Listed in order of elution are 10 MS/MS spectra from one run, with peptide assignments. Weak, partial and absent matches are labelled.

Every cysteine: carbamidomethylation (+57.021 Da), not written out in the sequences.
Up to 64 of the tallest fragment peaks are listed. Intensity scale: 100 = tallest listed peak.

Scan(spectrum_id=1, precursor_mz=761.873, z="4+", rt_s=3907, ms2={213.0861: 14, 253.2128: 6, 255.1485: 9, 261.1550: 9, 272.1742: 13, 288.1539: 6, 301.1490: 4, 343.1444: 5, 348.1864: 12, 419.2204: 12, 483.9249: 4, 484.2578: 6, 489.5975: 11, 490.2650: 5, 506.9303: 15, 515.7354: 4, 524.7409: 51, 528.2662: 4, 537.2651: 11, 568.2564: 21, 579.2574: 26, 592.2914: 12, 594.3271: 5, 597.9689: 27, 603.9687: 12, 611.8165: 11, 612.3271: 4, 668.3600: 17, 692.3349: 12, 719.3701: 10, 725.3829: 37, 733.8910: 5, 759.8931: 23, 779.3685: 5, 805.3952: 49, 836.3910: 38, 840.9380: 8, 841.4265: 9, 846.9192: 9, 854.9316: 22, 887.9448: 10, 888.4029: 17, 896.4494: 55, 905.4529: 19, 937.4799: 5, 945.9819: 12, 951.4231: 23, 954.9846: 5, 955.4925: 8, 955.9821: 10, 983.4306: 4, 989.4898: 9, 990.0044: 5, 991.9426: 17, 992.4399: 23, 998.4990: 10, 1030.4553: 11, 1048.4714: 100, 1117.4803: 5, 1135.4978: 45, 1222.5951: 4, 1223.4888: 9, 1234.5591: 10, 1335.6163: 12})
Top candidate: LKTNHIGHTGYLNCVTVSPDGSLCASGGK with an M+1 precursor [firm]
Elemental formula: C128H207N39O43S2 | Intensity explained: 72% | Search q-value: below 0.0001 | Source protein: Small ribosomal subunit protein RACK1 (NEMVEDRAFT_v1g167953, A7S9A5)
Labelled peaks:
internal PD: 213.0861
y3: 261.1550
internal TVS: 288.1539
y4: 348.1864
y5: 419.2204
b13^3+: 483.9249
b13^3+ iso1: 484.2578
y11-H2O^2+: 515.7354
y11^2+: 524.7409
b14^3+: 537.2651
y12^2+: 568.2564
y6: 579.2574
b5: 594.3271
b16^3+: 603.9687
b11^2+: 611.8165
b12^2+: 668.3600
y7: 692.3349
b13^2+: 725.3829
y8: 779.3685
b14^2+: 805.3952
y9: 836.3910
b15^2+: 854.9316
b16-H2O^2+: 896.4494
b16^2+: 905.4529
b17-H2O^2+: 945.9819
y10: 951.4231
b17^2+: 954.9846
b17^2+ iso1: 955.4925
b18-H2O^2+: 989.4898
b18-NH3^2+: 990.0044
b18^2+: 998.4990
y11-H2O: 1030.4553
y11: 1048.4714
y12-H2O: 1117.4803
y12: 1135.4978
y13: 1234.5591
y14: 1335.6163

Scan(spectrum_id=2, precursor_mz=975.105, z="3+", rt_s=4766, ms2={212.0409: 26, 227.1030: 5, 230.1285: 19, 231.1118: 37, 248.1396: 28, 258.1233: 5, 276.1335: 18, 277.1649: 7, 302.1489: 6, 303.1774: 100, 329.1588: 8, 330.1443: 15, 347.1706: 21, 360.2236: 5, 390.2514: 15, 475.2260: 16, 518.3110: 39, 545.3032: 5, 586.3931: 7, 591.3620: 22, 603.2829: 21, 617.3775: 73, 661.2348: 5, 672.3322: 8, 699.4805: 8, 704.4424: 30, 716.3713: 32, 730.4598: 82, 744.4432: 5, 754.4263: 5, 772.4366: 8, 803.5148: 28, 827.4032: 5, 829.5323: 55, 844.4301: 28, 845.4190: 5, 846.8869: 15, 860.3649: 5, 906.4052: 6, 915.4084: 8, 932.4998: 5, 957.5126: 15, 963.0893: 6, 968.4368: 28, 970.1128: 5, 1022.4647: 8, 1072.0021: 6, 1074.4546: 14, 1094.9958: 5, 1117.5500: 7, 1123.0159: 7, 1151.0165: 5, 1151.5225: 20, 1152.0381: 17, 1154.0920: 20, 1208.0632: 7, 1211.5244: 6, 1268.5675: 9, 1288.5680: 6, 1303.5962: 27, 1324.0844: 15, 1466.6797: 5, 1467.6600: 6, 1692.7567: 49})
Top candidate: QFACNGTVVDHPEYGECIQLQGDQR with an M+2 precursor [firm]
Elemental formula: C122H185N37O43S2 | Intensity explained: 48% | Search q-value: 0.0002 | Source protein: Eukaryotic translation initiation factor eIF1 (NEMVEDRAFT_v1g241461, A7RY03)
Labelled peaks:
internal PE: 227.1030
a2: 248.1396
b2-H2O: 258.1233
b2: 276.1335
y5^2+: 302.1489
y2: 303.1774
b3-H2O: 329.1588
b3-NH3: 330.1443
b3: 347.1706
y4: 475.2260
y5: 603.2829
b6-NH3: 661.2348
y6: 716.3713
y7-NH3: 827.4032
y7: 844.4301
y14^2+: 846.8869
b8-H2O: 860.3649
y15-H2O^2+: 906.4052
y15^2+: 915.4084
y8: 957.5126
prec-H2O^3+: 968.4368
y17^2+: 1022.4647
y18^2+: 1072.0021
b10-H2O: 1074.4546
y9: 1117.5500
y20^2+: 1151.0165
y20^2+ iso1: 1151.5225
y21^2+: 1208.0632
b11-H2O: 1211.5244
y11: 1303.5962
y12: 1466.6797
y14: 1692.7567

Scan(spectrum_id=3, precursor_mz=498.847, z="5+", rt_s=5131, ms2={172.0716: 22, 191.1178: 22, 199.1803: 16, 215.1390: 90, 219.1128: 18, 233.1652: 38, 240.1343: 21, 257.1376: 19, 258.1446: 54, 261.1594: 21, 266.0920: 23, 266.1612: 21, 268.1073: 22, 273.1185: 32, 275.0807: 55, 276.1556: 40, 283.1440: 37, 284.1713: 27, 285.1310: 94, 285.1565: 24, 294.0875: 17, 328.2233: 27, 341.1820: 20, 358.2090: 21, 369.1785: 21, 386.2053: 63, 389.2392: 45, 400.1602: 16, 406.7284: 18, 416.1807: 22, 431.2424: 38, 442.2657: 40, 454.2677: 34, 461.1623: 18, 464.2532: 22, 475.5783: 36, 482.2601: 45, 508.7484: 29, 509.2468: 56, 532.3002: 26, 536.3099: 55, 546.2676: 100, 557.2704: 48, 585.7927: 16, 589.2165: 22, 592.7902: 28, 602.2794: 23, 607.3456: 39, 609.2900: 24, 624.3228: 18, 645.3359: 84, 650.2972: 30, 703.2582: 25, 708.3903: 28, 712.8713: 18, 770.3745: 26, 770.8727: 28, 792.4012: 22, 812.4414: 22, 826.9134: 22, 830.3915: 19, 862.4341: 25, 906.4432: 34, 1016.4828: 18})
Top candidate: MFHTTFALDDRKEGMTAFIEK with an M+2 precursor [firm]
Elemental formula: C111H170N28O33S2 | Intensity explained: 22% | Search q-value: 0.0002 | Source protein: Enoyl-CoA hydratase, mitochondrial (NEMVEDRAFT_v1g108550, A7S886)
Labelled peaks:
y2-H2O: 258.1446
y2: 276.1556
y3: 389.2392
b3: 416.1807
y12^3+: 475.5783
y4: 536.3099
y5: 607.3456
y16^3+: 624.3228
y6: 708.3903
y12^2+: 712.8713
y13^2+: 770.3745
y13^2+ iso1: 770.8727
y14^2+: 826.9134
y15^2+: 862.4341

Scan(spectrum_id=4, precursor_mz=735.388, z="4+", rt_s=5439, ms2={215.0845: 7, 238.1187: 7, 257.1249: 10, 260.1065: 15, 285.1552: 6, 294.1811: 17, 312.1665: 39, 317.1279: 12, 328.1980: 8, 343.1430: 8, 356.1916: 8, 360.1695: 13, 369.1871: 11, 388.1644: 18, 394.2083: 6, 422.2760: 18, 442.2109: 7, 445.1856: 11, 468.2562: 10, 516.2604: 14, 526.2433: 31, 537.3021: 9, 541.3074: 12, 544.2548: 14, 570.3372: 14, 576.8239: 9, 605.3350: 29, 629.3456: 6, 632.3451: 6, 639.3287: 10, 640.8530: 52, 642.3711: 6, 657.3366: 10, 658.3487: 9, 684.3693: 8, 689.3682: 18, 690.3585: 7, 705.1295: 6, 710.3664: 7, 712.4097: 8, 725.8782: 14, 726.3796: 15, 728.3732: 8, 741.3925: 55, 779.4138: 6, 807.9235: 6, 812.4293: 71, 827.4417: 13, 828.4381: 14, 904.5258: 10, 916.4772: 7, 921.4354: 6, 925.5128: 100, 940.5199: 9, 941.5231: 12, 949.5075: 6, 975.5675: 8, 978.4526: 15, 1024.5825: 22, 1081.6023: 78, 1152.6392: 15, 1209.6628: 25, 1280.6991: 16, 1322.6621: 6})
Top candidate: KVCLIPVSAHGTNPASAQMAGFNVQVIK with an M+1 precursor [tentative]
Labelled peaks:
b12^2+: 632.3451
y19^3+: 657.3366
b13^2+: 689.3682
b16-H2O^2+: 807.9235
y8: 904.5258
b18^2+: 916.4772
y9: 975.5675

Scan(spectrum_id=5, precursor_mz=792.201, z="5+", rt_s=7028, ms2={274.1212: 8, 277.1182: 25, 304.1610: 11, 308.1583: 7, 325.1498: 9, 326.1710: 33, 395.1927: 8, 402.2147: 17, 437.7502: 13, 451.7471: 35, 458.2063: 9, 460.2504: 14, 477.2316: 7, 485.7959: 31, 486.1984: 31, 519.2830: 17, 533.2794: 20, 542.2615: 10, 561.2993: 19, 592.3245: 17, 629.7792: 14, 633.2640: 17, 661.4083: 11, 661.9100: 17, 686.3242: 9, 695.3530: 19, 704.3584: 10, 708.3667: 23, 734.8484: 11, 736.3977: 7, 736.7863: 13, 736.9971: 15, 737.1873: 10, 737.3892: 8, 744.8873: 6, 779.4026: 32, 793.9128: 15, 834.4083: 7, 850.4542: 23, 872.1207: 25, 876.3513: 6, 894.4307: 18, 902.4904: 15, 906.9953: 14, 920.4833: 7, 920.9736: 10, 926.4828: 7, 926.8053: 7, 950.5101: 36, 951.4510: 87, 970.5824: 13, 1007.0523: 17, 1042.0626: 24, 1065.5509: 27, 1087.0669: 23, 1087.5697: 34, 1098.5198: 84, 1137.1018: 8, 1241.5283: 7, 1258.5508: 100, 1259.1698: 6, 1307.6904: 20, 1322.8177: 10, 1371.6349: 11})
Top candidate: FEPPIFHPN(deam)VYPSGTVCLSLLDEEKDWRPAVTIK with an M+1 precursor [fair] / FEPPIFHPNVYPSGTVCLSLLDEEKDWRPAVTIK with an M+2 precursor [speculative]
Source protein: UBC core domain-containing protein (NEMVEDRAFT_v1g159579, A7RJU1)
Labelled peaks (best match):
b2: 277.1182
y8^2+: 485.7959
internal PPIFH: 592.3245
y12^2+: 736.3977
y32^5+: 736.7863
y13^2+: 793.9128
y14^2+: 850.4542
y23^3+: 872.1207
y15^2+: 906.9953
y24^3+: 926.4828
y16^2+: 950.5101
y8: 970.5824
y17^2+: 1007.0523
y18^2+: 1087.0669
y18^2+ iso1: 1087.5697
y23^2+: 1307.6904

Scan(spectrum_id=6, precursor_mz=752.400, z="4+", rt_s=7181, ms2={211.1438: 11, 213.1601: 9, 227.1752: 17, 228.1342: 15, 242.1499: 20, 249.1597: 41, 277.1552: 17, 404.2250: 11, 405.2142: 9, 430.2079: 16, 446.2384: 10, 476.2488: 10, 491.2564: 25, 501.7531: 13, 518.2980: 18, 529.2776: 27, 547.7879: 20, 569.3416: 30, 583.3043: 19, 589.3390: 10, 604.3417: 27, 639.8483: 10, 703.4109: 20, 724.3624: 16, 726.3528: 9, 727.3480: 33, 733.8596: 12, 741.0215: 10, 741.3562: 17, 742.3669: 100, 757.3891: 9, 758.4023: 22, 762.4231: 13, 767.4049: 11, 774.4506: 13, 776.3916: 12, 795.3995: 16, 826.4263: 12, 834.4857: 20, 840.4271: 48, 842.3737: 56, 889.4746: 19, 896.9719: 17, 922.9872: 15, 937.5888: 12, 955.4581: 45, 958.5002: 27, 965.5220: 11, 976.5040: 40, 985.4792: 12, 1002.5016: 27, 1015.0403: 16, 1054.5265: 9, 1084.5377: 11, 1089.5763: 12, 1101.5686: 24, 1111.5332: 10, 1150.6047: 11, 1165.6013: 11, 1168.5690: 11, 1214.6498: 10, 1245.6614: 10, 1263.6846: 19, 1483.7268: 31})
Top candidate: YIAGLAGNNQVILPVPAFNVIN(deam)GGSHAGNK [good]
Elemental formula: C135H212N38O40 | Intensity explained: 53% | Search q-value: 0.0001
Labelled peaks:
internal LP: 211.1438
internal VI: 213.1601
internal IL: 227.1752
internal QV: 228.1342
internal IAG: 242.1499
a2: 249.1597
b2: 277.1552
b4: 405.2142
internal PAFN: 430.2079
b5: 518.2980
internal PAFNV: 529.2776
b6: 589.3390
y8: 727.3480
y15-NH3^2+: 733.8596
y15^2+: 742.3669
y17^2+: 840.4271
y9: 842.3737
y18^2+: 896.9719
y10: 955.4581
b10-NH3: 985.4792
b10: 1002.5016
y11: 1054.5265
b11-NH3: 1084.5377
b11: 1101.5686
y12: 1168.5690
b12: 1214.6498
y15: 1483.7268

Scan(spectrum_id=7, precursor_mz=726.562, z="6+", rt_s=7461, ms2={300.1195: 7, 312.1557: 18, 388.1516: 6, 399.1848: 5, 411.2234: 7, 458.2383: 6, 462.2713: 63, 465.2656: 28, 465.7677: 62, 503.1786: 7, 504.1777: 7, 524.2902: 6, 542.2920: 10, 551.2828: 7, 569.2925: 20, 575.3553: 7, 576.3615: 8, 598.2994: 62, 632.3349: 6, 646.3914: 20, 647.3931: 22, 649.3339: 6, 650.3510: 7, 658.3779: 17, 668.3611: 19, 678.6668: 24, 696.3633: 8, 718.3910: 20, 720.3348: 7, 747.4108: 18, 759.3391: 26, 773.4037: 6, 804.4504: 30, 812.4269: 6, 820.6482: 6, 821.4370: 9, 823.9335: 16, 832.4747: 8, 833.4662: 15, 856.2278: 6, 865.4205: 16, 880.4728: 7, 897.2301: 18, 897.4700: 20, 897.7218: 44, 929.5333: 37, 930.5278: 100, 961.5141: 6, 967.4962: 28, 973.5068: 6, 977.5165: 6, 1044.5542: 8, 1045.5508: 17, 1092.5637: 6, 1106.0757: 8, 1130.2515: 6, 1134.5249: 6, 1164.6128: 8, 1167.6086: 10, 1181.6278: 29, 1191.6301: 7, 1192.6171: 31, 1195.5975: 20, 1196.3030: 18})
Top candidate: VASPDVVVPTLDTVRHETLLYTWLAEHKPLVLCGPPGSGK with an M+2 precursor [tentative]
Labelled peaks:
y6-H2O: 524.2902
y6: 542.2920
b6-H2O: 551.2828
b6: 569.2925
y18^3+: 649.3339
b7-H2O: 650.3510
b7: 668.3611
y8: 759.3391
y16^2+: 823.9335
y17^2+: 880.4728
y18^2+: 973.5068
y12-NH3: 1164.6128
y12: 1181.6278

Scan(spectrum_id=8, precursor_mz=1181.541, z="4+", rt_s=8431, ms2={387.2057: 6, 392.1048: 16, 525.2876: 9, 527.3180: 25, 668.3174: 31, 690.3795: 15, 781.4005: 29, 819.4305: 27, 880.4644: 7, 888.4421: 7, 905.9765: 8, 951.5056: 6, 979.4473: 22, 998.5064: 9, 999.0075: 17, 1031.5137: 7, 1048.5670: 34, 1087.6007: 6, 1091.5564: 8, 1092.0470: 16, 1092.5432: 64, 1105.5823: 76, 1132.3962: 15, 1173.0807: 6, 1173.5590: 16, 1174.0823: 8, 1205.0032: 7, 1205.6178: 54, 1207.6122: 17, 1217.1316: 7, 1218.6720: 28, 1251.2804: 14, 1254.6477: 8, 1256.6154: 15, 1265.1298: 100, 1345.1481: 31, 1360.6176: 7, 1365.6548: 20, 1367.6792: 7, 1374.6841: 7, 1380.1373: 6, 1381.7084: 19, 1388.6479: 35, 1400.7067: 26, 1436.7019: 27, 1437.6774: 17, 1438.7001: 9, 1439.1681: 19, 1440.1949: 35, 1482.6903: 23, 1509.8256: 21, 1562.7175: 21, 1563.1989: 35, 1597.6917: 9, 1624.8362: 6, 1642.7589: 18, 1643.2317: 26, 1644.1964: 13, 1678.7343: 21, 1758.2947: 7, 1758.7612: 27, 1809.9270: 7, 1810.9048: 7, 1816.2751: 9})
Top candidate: KLDGLYECILCACCSTSCPSYWWNADKYLGPAVLMQAYR with an M+3 precursor [firm]
Elemental formula: C208H311N53O61S6 | Intensity explained: 68% | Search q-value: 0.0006 | Source protein: Succinate dehydrogenase [ubiquinone] iron-sulfur subunit, mitochondrial (NEMVEDRAFT_v1g181975, A7RU24)
Labelled peaks:
internal CIL: 387.2057
internal CAC: 392.1048
b5: 527.3180
y5: 668.3174
b6: 690.3795
y6: 781.4005
b7: 819.4305
y7: 880.4644
y8: 951.5056
b8: 979.4473
y17^2+: 998.5064
y17^2+ iso1: 999.0075
y9-NH3: 1031.5137
y9: 1048.5670
y18^2+: 1091.5564
b9: 1092.5432
y10: 1105.5823
y19^2+: 1173.0807
b10: 1205.6178
y20-H2O^2+: 1207.6122
y11: 1218.6720
y21-NH3^2+: 1256.6154
y21^2+: 1265.1298
y22^2+: 1345.1481
b11: 1365.6548
y23-NH3^2+: 1380.1373
y12: 1381.7084
y23^2+: 1388.6479
b12: 1436.7019
y24^2+: 1439.1681
y25^2+: 1482.6903
y13: 1509.8256
y26^2+: 1562.7175
y14: 1624.8362
y16: 1809.9270

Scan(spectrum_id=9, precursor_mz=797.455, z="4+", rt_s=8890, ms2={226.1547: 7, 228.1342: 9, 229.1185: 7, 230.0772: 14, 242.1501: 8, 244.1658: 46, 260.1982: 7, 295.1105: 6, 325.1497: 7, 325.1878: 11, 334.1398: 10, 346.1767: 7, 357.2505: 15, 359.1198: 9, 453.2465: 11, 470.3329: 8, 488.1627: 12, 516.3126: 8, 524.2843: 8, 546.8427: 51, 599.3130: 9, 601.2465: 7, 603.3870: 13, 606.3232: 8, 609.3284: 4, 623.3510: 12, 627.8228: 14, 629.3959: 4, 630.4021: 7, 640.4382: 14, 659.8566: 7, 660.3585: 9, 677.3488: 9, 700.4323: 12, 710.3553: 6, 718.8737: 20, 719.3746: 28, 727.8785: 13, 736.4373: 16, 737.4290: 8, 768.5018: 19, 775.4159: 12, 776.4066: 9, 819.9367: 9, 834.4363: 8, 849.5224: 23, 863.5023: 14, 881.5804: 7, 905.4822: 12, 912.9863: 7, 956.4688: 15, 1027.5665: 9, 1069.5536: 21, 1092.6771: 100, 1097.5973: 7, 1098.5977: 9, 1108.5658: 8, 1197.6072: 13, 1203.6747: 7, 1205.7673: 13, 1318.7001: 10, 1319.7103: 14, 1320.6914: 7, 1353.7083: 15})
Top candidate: NDEELNKLLQGVTIAQGGVLPNIQAVLLPK with an M+2 precursor [firm]
Elemental formula: C142H242N38O44 | Intensity explained: 67% | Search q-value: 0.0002 | Source protein: Histone H2A (NEMVEDRAFT_v1g177240, A7RFQ0)
Labelled peaks:
y2-H2O: 226.1547
internal LN: 228.1342
b2: 230.0772
internal LQ: 242.1501
y2: 244.1658
internal LPN: 325.1878
y3: 357.2505
b3: 359.1198
internal PNIQ: 453.2465
y4: 470.3329
b4: 488.1627
internal PNIQA: 524.2843
y10^2+: 546.8427
b10^2+: 599.3130
b5: 601.2465
y11^2+: 603.3870
internal PNIQAV: 623.3510
b11^2+: 627.8228
y6: 640.4382
b12^2+: 677.3488
b13-H2O^2+: 718.8737
b13-NH3^2+: 719.3746
b13^2+: 727.8785
y7: 768.5018
b14-H2O^2+: 775.4159
b15^2+: 819.9367
y8: 881.5804
b8: 956.4688
b9: 1069.5536
y10: 1092.6771
b10: 1197.6072
y11: 1205.7673
b12: 1353.7083

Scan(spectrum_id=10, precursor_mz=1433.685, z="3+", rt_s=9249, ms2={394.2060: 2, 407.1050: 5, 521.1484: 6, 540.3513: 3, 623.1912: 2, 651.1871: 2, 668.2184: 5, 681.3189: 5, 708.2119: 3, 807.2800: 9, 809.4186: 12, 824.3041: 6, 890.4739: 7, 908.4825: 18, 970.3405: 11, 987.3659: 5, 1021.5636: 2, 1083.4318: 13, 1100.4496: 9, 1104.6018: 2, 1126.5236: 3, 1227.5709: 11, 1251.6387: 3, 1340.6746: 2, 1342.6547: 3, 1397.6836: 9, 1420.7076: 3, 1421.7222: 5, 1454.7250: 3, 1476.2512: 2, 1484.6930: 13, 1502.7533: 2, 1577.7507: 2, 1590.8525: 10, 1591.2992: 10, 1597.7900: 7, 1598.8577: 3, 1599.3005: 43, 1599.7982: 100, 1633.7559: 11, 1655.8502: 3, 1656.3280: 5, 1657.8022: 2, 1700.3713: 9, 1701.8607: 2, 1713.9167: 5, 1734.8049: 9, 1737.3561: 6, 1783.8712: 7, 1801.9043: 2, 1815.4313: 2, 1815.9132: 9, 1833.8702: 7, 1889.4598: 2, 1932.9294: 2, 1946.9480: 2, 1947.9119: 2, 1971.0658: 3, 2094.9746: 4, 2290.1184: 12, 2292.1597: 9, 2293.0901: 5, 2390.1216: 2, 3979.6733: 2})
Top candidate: CDMNFGVYIPPQAASEKVPVFYWLSGLTCTEQNFVTK with an M+2 precursor [tentative] / CDMNFGVYIPPQ(deam)AASEKVPVFYWLSGLTCTEQNFVTK with an M+1 precursor [speculative]
Source protein: S-formylglutathione hydrolase (NEMVEDRAFT_v1g243067, A7S5U3)
Labelled peaks (best match):
internal PPQA: 394.2060
b3: 407.1050
b4: 521.1484
b5-NH3: 651.1871
b5: 668.2184
b6-NH3: 708.2119
b7-NH3: 807.2800
b7: 824.3041
b8-NH3: 970.3405
b8: 987.3659
b9-NH3: 1083.4318
b9: 1100.4496
y9: 1126.5236
y10: 1227.5709
y11: 1340.6746
y12: 1397.6836
y13: 1484.6930
b28-NH3^2+: 1577.7507
y14: 1597.7900
y28^2+: 1599.3005
y28^2+ iso1: 1599.7982
y29^2+: 1655.8502
b29-NH3^2+: 1657.8022
y30^2+: 1737.3561
y15: 1783.8712
y32^2+: 1815.4313
y16: 1946.9480
y19: 2290.1184

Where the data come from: Biological source: Nematostella vectensis. Digestion enzyme: trypsin. Spectra were acquired by HCD fragmentation; the instrument was Q Exactive.